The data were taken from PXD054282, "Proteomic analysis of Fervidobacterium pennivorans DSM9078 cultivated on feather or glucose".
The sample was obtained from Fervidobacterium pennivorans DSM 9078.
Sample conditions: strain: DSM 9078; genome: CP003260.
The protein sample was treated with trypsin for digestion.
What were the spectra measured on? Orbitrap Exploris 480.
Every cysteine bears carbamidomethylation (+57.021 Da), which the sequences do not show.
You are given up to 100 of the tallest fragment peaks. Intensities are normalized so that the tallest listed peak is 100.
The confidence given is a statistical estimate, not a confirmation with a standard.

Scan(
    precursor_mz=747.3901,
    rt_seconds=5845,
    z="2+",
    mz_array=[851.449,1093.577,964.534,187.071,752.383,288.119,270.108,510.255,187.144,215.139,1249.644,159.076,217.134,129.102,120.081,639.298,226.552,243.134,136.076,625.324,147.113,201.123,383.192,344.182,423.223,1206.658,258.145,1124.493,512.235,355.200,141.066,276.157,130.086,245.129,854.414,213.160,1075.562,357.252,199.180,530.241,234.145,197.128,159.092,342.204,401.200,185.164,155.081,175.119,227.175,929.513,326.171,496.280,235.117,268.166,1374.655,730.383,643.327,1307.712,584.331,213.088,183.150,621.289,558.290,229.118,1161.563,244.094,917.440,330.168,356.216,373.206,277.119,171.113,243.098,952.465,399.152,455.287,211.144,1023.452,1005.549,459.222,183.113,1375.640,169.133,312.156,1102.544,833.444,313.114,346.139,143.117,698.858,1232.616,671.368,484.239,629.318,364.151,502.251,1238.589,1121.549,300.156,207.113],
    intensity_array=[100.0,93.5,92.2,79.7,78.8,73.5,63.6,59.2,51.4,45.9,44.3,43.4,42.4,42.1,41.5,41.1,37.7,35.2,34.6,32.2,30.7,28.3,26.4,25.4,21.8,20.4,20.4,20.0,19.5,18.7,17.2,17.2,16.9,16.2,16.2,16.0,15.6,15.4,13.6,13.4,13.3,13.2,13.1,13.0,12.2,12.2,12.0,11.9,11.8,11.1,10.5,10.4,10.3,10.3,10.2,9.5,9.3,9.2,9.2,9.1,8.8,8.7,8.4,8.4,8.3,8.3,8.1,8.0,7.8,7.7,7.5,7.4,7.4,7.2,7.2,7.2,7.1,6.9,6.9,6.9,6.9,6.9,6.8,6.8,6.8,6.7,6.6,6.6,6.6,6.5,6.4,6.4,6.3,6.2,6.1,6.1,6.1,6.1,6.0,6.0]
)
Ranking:
* GETLEIVLESFEK - 99%
Formula: C67H108N14O24
Monoisotopic mass: 1492.7661 Da
Share of listed intensity explained: 68%
Cleavages seen: 11 of 12
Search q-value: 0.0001
From protein: Amidohydrolase (Ferpe_0319, H9UAB7)
Species: Fervidobacterium pennivorans
Ions assigned:
* 851.449 = y7
* 1093.577 = y9
* 964.534 = y8
* 187.071 = b2
* 752.383 = y6
* 288.119 = b3
* 270.108 = b3-H2O
* 510.255 = y4
* 187.144 = internal TL-CO
* 215.139 = internal TL
* 159.076 = a2
* 129.102 = y1-H2O
* 120.081 = immonium F
* 639.298 = y5
* 243.134 = internal LE
* 625.324 = b6-H2O
* 147.113 = y1
* 383.192 = b4-H2O
* 344.182 = internal ETL
* 423.223 = y3
* 1206.658 = y10
* 258.145 = y2-H2O
* 512.235 = b5-H2O
* 276.157 = y2
* 130.086 = y1-NH3
* 213.160 = internal IV
* 1075.562 = y9-H2O
* 530.241 = b5
* 197.128 = internal TL-H2O
* 342.204 = internal EIV
* 401.200 = b4
* 185.164 = internal IV-CO
* 326.171 = internal ETL-H2O
* 643.327 = b6
* 1307.712 = y11
* 621.289 = y5-H2O
* 330.168 = internal LES
* 356.216 = internal LEI
* 373.206 = a4
* 277.119 = internal FE
* 455.287 = internal LEIV
* 312.156 = internal LES-H2O
* 833.444 = y7-H2O
* 346.139 = internal ESF-H2O
* 364.151 = internal ESF
* 502.251 = a5